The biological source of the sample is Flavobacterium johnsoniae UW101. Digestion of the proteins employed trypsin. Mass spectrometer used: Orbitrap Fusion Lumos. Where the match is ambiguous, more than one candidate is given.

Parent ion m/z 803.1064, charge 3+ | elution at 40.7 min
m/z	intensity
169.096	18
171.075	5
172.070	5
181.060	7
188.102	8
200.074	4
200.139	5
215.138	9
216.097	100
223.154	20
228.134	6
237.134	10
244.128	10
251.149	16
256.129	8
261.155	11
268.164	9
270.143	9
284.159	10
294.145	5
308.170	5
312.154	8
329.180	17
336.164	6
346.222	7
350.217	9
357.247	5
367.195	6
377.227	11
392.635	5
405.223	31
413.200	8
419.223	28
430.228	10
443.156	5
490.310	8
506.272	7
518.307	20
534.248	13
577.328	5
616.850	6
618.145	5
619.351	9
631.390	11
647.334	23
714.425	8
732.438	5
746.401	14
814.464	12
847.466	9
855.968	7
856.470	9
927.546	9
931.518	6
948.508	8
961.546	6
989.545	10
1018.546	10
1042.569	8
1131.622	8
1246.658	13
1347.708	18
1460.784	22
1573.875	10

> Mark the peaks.
y2 = 261.155, y4 = 419.223, y5 = 534.248, y6 = 647.334, y7 = 746.401, y8 = 931.518, y9 = 1018.546, y10 = 1131.622, y11 = 1246.658, y12 = 1347.708, y13 = 1460.784, y14 = 1573.875, y15²⁺ = 855.968, y18²⁺ = 989.545, b2 = 216.097, b3 = 329.180, b4 = 430.228, y2-NH3 = 244.128, b3-NH3 = 312.154, b4-NH3 = 413.200, a2 = 188.102, internal PA = 169.096, internal NI-CO = 200.139, internal IT = 215.138, internal HI-CO = 223.154, internal NI = 228.134, internal VH = 237.134, internal HI = 251.149, internal PAV = 268.164, internal TPA = 270.143, internal AVH = 308.170, internal VHI = 350.217, internal PAVH = 405.223, internal PAVHI = 518.307, internal PAVHII = 631.390, y15²⁺ 13C = 856.470

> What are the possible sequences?
TNITPAVHIITDLSK[+57.0215]VIDGTNK (90%)

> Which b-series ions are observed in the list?
b2, b3 and b4.

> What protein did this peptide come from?
Hypothetical lipoprotein (Fjoh_5006, A5F9W8), residues 205 to 226.

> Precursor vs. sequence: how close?
By calculation the m/z is 803.1112, which means an error of -6.0 ppm.